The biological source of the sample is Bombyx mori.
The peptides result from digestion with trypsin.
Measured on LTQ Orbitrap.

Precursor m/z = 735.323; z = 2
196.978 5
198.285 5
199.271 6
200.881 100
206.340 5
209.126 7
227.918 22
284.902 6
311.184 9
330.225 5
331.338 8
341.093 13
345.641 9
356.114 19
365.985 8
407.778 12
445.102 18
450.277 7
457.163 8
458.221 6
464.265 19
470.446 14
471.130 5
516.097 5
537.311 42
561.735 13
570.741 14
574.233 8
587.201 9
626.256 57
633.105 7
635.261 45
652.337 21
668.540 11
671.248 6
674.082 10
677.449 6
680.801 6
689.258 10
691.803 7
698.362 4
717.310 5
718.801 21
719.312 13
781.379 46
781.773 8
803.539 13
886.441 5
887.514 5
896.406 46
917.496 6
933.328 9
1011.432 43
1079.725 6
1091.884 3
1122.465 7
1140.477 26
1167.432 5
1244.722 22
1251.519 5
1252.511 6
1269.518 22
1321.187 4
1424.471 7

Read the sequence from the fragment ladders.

Precursor record: m/z 735.323 | charge 2+ | neutral mass 1468.631 Da.

The y ions, taken from the C-terminus, build up from water plus a proton (19.018):
y(n) 450.277: +431.259 = an unassigned stretch
y(n) 537.311: +87.034 = S
y(n) 652.337: +115.026 = D
y(n) 781.379: +129.042 = E
y(n) 896.406: +115.027 = D
y(n) 1011.432: +115.026 = D
y(n) 1140.477: +129.045 = perhaps E
y(n) 1269.518: +129.041 = E
Last y ion to MH+: 200.12 = a gap that fits L/I + S, or T + V (order open)

b ladder from the N-terminus, baseline proton = 1.007:
b(n) 574.233: +573.226 = an unassigned stretch
b(n) 689.258: +115.025 = D
b(n) 933.328: +244.070 = a gap that fits D + E, or M(+15.99) + P (order open)
b(n) 1167.432: +234.104 = a gap that fits A + Y, or F + S, or H + P (order open)
The gap from the last b ion to the whole peptide (MH+, less water) is 284.20, which corresponds to a gap that fits K + R (order open)

Given the precursor mass, the b ion at 1167.432 and the y ion at 450.277 break bonds that are 147.06 apart: F

That gives [200.12 Da]E[129.045 Da]DDEDSF[284.20 Da]; these steps do not settle the rest.

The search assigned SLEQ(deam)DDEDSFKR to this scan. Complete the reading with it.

SL weighs 200.116, for the gap of 200.12.
Q(deam) weighs 129.043, for the gap of 129.045.
KR weighs 284.196, for the gap of 284.20.
The whole peptide comes to 1468.632 Da, against 1468.631 measured.

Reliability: confident
Identified fragments: 450.277 [y(3)+], 537.311 [y(4)+], 561.735 [y(9)-H2O++], 570.741 [y(9)++], 574.233 [b(5)+], 626.256 [y(10)-H2O++], 635.261 [y(10)++], 652.337 [y(5)+], 671.248 [b(6)-H2O+], 689.258 [b(6)+], 691.803 [y(11)++], 781.379 [y(6)+], 896.406 [y(7)+], 933.328 [b(8)+], 1011.432 [y(8)+], 1122.465 [y(9)-H2O+], 1140.477 [y(9)+], 1167.432 [b(10)+], 1269.518 [y(10)+]